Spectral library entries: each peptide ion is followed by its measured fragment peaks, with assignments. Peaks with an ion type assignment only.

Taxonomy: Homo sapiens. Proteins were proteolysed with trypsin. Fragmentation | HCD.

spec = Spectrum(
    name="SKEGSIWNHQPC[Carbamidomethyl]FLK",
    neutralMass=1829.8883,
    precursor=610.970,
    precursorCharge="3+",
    peakList={110.0711: (24, "Imm-H"), 120.0808: (11, "Imm-F"), 129.1021: (100, "y1-H2O+"), 130.0860: (12, "y1-NH3+"), 133.0429: (3, "Imm-C(cam)"), 147.1129: (17, "y1+"), 159.0914: (13, "Imm-W"), 198.1227: (5, "b2-H2O+"), 199.1082: (3, "b2-NH3+"), 216.1334: (15, "b2+"), 256.0924: (4, "int EGS-H2O"), 260.1982: (8, "y2+"), 274.1008: (4, "int EGS"), 327.1665: (4, "b3-H2O+"), 345.1775: (3, "b3+"), 387.1996: (2, "int SIW"), 405.1605: (6, "int PC[Carbamidomethyl]F"), 407.2677: (7, "y3+"), 465.2328: (3, "y7++"), 518.2422: (3, "int PC[Carbamidomethyl]FL"), 567.2955: (4, "y4+"), 584.2886: (2, "b10++"), 664.3451: (34, "y5+"), 735.3588: (3, "y12-NH3++"), 743.8619: (4, "y12++"), 775.3859: (9, "y6-NH3+"), 792.4042: (3, "y6+"), 799.8829: (3, "y13-NH3++"), 808.3863: (6, "y13++"), 902.4357: (3, "b8+"), 929.4649: (7, "y7+"), 1043.4978: (4, "y8+"), 1229.5912: (4, "y9+")}
)
Probability correct: 99%

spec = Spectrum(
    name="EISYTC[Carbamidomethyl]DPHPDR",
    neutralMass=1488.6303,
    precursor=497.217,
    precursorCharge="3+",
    peakList={110.0713: (15, "Imm-H"), 133.0436: (5, "Imm-C(cam)"), 136.0755: (47, "Imm-Y"), 175.1186: (33, "y1+"), 207.1251: (11, "int PH-CO"), 215.1388: (64, "a2+"), 223.1076: (58, "int SY-CO"), 225.1235: (6, "b2-H2O+"), 234.0905: (3, "int TC[Carbamidomethyl]-CO"), 235.1192: (24, "int PH"), 237.1246: (7, "int YT-CO"), 243.1345: (4, "b2+"), 248.0701: (2, "int C[Carbamidomethyl]D-CO"), 251.1027: (12, "int SY"), 262.0865: (6, "int TC[Carbamidomethyl]"), 262.6317: (10, "y4++"), 265.1198: (3, "int YT"), 276.0652: (7, "int C[Carbamidomethyl]D"), 290.1457: (3, "y2+"), 311.1583: (29, "y5++"), 312.1577: (7, "b3-H2O+"), 352.1512: (4, "int SYT"), 368.6731: (3, "y6++"), 369.1861: (2, "y3-H2O+"), 370.1728: (7, "y3-NH3+"), 377.1113: (12, "int TC[Carbamidomethyl]D"), 387.1982: (55, "y3+"), 440.1774: (2, "y7-NH3++"), 447.2016: (2, "int DPHP"), 448.6906: (7, "y7++"), 490.2026: (3, "y8-H2O++"), 499.2094: (10, "y8++"), 524.2576: (9, "y4+"), 604.2861: (4, "y5-NH3+"), 621.3099: (100, "y5+"), 736.3376: (13, "y6+"), 896.3717: (10, "y7+"), 997.4122: (11, "y8+")}
)
Probability correct: 99%

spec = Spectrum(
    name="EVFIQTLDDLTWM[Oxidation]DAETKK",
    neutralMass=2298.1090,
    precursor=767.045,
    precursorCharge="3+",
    peakList={120.0808: (100, "Imm-F"), 129.1023: (78, "y1-H2O+"), 130.0865: (16, "y1-NH3+"), 147.1128: (24, "y1+"), 159.0924: (15, "Imm-W"), 201.1235: (94, "a2+"), 211.1090: (6, "b2-H2O+"), 229.1184: (36, "b2+"), 275.2089: (7, "y2+"), 344.1466: (8, "int LDD"), 358.1748: (8, "b3-H2O+"), 376.1872: (12, "b3+"), 576.3330: (9, "y5+"), 691.3655: (9, "y6+"), 774.3950: (8, "y7-CH4SO+"), 838.3968: (10, "y7+"), 896.9276: (8, "y15-H2O++"), 897.4139: (9, "y15-NH3++"), 960.4753: (9, "y8-CH4SO+"), 962.4793: (9, "y16++"), 1024.4773: (16, "y8+"), 1061.5295: (11, "b9+"), 1125.5215: (19, "y9+")}
)
Probability correct: 99%